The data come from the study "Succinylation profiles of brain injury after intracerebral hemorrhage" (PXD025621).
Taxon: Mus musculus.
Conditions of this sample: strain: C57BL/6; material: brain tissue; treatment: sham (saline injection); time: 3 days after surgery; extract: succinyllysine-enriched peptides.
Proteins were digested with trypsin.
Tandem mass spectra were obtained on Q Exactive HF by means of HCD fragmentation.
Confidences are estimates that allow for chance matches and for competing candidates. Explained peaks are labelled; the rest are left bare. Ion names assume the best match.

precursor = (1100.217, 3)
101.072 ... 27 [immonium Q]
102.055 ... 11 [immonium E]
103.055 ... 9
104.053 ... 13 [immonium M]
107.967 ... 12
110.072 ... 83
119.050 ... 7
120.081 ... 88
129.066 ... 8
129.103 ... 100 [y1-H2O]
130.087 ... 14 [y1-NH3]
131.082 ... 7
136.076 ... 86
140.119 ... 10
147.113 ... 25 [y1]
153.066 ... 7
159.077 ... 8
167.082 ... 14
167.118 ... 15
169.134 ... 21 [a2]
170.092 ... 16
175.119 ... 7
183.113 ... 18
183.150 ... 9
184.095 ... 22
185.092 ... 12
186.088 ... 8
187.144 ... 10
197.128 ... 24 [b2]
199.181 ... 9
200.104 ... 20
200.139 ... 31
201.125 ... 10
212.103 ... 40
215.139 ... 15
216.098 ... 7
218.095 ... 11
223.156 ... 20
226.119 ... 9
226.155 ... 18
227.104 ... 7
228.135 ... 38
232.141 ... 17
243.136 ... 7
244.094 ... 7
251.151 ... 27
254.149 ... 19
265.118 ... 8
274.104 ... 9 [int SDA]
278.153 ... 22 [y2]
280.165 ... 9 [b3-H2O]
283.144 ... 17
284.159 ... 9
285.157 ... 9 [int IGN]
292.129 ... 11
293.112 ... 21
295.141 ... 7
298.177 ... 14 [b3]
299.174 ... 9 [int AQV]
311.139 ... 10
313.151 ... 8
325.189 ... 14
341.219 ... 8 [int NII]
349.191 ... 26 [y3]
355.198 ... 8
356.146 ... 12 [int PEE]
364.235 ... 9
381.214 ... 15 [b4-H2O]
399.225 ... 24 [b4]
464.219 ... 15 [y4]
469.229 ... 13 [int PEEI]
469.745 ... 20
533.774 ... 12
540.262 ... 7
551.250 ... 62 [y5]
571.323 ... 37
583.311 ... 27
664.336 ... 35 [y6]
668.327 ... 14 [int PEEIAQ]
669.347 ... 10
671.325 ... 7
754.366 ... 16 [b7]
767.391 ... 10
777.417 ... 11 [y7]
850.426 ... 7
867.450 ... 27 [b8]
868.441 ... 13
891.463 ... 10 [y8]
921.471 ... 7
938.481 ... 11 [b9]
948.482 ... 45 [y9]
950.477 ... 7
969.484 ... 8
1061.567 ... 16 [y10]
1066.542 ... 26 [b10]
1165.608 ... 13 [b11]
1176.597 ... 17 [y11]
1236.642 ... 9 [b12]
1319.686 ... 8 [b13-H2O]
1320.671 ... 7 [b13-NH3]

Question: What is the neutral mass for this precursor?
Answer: The calculation (m/z − 1.00728) × 3 returns 3297.629 Da.

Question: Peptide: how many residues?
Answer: 31 amino acid residues.

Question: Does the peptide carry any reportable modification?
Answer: Modified: yes (succinylation on K20).

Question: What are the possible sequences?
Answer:
  PVTTPEEIAQVATISANGDK[Succinyl]DIGNIISDAMK: 90%

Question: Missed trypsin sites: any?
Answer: None were missed.